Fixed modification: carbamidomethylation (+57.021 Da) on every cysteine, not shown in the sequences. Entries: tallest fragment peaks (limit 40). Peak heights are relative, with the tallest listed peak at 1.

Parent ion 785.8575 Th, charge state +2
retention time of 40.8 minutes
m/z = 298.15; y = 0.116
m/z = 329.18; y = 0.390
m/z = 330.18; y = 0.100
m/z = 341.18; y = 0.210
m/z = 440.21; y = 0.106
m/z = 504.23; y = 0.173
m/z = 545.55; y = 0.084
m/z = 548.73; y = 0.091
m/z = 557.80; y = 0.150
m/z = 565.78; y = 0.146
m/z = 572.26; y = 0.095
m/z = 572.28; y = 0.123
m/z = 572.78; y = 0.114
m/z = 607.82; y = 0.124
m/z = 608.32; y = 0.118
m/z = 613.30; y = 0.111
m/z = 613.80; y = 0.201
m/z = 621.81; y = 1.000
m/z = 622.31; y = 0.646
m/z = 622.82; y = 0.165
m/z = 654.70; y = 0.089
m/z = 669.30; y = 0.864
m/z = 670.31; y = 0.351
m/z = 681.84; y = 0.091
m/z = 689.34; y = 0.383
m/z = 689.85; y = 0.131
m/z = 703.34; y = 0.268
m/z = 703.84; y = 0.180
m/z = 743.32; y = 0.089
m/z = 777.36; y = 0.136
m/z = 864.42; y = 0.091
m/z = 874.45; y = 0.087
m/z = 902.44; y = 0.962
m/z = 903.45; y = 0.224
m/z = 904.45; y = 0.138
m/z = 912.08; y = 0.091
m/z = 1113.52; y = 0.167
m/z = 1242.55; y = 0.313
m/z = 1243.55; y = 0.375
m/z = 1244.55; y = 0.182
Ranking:
#1 VLEFHFEPNEYF - good
Chemical formula: C77H99N15O21; Monoisotopic mass: 1569.7140 Da; Explained intensity: 53%; Bonds covered: 5 of 11; Residues whose order the peaks leave open: V1-E7
Ions assigned: 621.81: b10 2+; 902.44: b7; 669.30: y5; 329.18: y2; 670.31: y5 iso1; 1242.55: b10; 703.34: b11 2+; 903.45: b7 iso1; 1113.52: b9; 572.28: y4; 608.32: b5-H2O; 440.21: y3-H2O; 874.45: a7

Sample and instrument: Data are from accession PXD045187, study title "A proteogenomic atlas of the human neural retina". The biological source of the sample is Homo sapiens. The protease here was chymotrypsin. Instrument = timsTOF Pro 2. Fragment m/z values are accurate only to about 0.5.